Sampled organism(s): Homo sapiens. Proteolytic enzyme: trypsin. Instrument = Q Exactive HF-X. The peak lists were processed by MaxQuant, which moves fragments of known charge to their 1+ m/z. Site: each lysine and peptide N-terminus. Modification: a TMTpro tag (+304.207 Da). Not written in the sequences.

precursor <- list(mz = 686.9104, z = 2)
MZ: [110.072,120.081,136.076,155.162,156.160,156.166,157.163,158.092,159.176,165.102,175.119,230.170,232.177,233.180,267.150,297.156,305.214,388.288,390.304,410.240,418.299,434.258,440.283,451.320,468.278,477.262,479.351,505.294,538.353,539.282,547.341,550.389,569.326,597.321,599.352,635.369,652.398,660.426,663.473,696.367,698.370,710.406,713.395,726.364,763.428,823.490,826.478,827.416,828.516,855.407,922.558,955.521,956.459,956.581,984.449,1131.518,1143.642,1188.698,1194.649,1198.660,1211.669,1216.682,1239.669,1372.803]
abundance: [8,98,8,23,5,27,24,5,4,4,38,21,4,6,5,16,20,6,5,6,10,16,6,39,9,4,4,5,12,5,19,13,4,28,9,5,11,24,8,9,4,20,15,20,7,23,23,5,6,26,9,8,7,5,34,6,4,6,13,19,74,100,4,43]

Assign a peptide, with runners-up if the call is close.
LELPAQLER
Assignment confidence: very high

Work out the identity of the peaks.
y1 at 175.12, b3 at 660.43, y7 at 826.48, intact tag at 305.21, b2 at 547.34, y6 at 713.40, b1 at 418.30, y6-NH3 at 696.37, y8 at 955.52, b5 at 828.52, a1 at 390.30, y1-NH3 at 158.09, b6 at 956.58

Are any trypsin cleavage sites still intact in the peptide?
There are none.